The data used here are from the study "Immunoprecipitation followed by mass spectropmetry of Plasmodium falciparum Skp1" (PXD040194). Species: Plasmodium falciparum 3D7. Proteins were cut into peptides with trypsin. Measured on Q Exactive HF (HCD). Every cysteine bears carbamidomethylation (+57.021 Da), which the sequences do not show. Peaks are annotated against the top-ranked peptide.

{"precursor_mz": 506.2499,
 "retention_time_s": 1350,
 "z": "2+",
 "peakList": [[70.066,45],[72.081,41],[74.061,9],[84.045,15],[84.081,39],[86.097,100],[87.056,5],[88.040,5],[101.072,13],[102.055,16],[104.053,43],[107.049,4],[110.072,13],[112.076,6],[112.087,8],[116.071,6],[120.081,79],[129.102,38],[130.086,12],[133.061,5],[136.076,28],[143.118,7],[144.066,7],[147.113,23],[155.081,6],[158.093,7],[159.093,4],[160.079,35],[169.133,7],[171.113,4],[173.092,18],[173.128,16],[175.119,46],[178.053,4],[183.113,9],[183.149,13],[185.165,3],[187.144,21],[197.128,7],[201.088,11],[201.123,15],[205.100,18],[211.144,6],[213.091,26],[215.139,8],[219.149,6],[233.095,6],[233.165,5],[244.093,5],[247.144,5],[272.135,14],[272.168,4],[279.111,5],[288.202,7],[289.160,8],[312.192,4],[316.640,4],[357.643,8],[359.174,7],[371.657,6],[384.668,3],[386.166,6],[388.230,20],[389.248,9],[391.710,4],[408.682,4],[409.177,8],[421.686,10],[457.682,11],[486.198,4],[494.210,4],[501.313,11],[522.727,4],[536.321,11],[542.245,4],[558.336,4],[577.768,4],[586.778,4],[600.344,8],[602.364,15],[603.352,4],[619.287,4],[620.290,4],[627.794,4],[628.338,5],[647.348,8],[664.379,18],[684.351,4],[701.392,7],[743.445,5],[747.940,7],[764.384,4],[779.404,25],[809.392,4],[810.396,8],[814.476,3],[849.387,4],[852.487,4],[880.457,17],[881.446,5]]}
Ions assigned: 175.119 y1, 288.202 y2, 389.248 y3, 536.321 y4, 664.379 y5, 779.404 y6, 880.457 y7, 233.095 b2, 158.093 y1-NH3, 647.348 y5-NH3, 205.100 a2, 74.061 imm T, 84.045 imm Q-NH3, 86.097 imm L/I, 88.040 imm D, 101.072 imm Q, 104.053 imm M, 112.087 imm R-NH3, 120.081 imm F
Ranking:
1) MTDQFTIR, 99%
Modifications: none
Theoretical neutral mass: 1010.4855 Da
Error: -0.3 ppm
Protein's organism: Plasmodium falciparum
Measured neutral mass: 1010.485 Da
Stretches of unproven order: none